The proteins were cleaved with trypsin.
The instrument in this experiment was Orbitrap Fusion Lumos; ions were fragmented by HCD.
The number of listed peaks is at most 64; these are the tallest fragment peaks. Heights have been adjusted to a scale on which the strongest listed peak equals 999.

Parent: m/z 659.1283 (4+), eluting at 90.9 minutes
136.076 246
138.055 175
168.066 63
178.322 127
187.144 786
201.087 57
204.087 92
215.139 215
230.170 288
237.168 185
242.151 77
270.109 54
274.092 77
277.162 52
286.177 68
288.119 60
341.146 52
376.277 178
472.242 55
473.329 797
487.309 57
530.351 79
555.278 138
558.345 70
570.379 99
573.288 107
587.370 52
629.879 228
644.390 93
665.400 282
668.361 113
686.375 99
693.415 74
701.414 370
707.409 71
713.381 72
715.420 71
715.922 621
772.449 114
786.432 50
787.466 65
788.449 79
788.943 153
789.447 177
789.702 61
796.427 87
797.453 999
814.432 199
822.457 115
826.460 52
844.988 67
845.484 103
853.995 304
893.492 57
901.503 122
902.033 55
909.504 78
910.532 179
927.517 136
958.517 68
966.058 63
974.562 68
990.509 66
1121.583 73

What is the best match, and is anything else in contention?
TLAESALQLLYTAK(tmt)EAGGNPK(tmt) (prob. 99%)

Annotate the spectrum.
136.076 Imm-Y | 187.144 a2 | 201.087 AE internal | 215.139 b2 | 230.170 intact tag | 237.168 y2^2 | 242.151 LQ internal | 270.109 AES-18 internal | 286.177 b3 | 288.119 AES internal | 376.277 y1 | 473.329 y2 | 487.309 K(tmt)E internal | 530.351 TAK(tmt) internal | 555.278 b6-18 | 558.345 AK(tmt)E internal | 573.288 b6 | 587.370 y3 | 629.879 y8^2 | 644.390 y4 | 665.400 y9^2 | 668.361 b7-18 | 686.375 b7 | 693.415 YTAK(tmt) internal | 701.414 y5 | 707.409 y10-17^2 | 715.922 y10^2 | 772.449 y6 | 786.432 a8 | 788.449 y11-18^2 | 788.943 y11-17^2 | 789.447 y11-17^2 iso1 | 796.427 b8-18 | 797.453 y11^2 | 814.432 b8 | 844.988 y12-18^2 | 845.484 y12-17^2 | 853.995 y12^2 | 901.503 y7 | 902.033 y13-17^2 | 909.504 b9-18 | 910.532 y13^2 | 927.517 b9 | 966.058 y14-17^2 | 974.562 y14^2

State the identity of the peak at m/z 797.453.
The annotation at m/z 797.453 is y11^2, which stands for the last 11 residues (YTAKEAGGNPK), charge 2+.